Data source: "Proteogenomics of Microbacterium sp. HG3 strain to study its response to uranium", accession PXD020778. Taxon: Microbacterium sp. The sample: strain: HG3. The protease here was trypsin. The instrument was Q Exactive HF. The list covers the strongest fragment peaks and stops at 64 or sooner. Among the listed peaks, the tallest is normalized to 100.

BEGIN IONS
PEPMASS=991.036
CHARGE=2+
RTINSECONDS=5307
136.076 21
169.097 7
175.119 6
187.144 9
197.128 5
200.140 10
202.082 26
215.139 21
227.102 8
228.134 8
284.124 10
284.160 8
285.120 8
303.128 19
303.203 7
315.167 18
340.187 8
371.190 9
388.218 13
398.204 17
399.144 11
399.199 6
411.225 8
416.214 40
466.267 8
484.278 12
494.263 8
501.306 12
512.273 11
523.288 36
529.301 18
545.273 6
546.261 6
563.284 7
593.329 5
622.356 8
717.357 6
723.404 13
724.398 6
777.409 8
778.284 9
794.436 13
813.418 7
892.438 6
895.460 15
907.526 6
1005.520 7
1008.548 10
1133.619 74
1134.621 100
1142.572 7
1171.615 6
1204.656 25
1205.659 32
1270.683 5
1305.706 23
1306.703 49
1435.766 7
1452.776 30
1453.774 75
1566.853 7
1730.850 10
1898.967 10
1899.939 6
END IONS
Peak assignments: {"136.076": "Imm-Y", "169.097": "int. AP", "187.144": "a2", "197.128": "b2-H2O", "200.140": "int. NI-CO", "202.082": "int. SN", "215.139": "b2", "227.102": "int. PE", "228.134": "int. NI", "284.160": "b3-H2O", "285.120": "int. TSN-H2O", "303.128": "int. TSN", "303.203": "y3", "315.167": "int. SNI", "340.187": "int. PEI", "388.218": "a4", "398.204": "b4-H2O", "411.225": "int. APEI", "416.214": "b4", "466.267": "y4", "501.306": "a5", "512.273": "b5-NH3", "523.288": "y5", "529.301": "b5", "622.356": "y6", "723.404": "y7", "777.409": "b7", "794.436": "y8", "907.526": "y9", "1133.619": "y11", "1134.621": "y11 isotope", "1204.656": "y12", "1205.659": "y12 isotope", "1305.706": "y13", "1452.776": "y14"}
Possible identities:
1. ITSNIFTAPEIATVGYGVK [confident, 99%]
Molecular formula: C91H145N21O28; Backbone bonds with an ion: 13 of 18; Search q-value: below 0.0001